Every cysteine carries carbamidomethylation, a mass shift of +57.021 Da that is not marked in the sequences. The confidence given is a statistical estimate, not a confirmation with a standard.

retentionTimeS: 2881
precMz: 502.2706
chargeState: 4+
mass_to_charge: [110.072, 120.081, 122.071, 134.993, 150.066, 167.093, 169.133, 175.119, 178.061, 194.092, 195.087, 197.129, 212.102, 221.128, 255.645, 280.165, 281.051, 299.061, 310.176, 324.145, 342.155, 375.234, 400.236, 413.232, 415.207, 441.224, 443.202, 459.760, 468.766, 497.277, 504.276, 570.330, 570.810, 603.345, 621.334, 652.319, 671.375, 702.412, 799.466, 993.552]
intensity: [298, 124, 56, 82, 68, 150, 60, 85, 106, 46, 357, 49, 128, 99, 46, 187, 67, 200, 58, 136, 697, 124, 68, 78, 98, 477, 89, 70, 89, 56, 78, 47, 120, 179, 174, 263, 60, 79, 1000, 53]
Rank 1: GHFVPNITFGHPVVESLR [0.99]
Theoretical neutral mass: 2005.0534 Da
Precursor mass error: -0.0 ppm
Explained intensity: 81%
Backbone bonds with an ion: 14 of 17
Order not fixed by the main ion series: G1-H2, P5-N6, S16-L17
Peak assignments: y1 at 175.119 | y3 at 375.234 | y4 at 504.276 | y5 at 603.345 | y6 at 702.412 | y7 at 799.466 | y7²⁺ at 400.236 | y8²⁺ at 468.766 | y9 at 993.552 | y9²⁺ at 497.277 | y10²⁺ at 570.810 | y11²⁺ at 621.334 | b2 at 195.087 | b3 at 342.155 | b4 at 441.224 | b6 at 652.319 | y8-H2O²⁺ at 459.760 | b3-H2O at 324.145 | a2 at 167.093 | a4 at 413.232 | internal-VP-CO at 169.133 | internal-VP at 197.129 | internal-PN at 212.102 | internal-TFGH at 443.202 | H immonium at 110.072 | F immonium at 120.081

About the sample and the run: Species of origin: Homo sapiens. The data were collected using HCD fragmentation.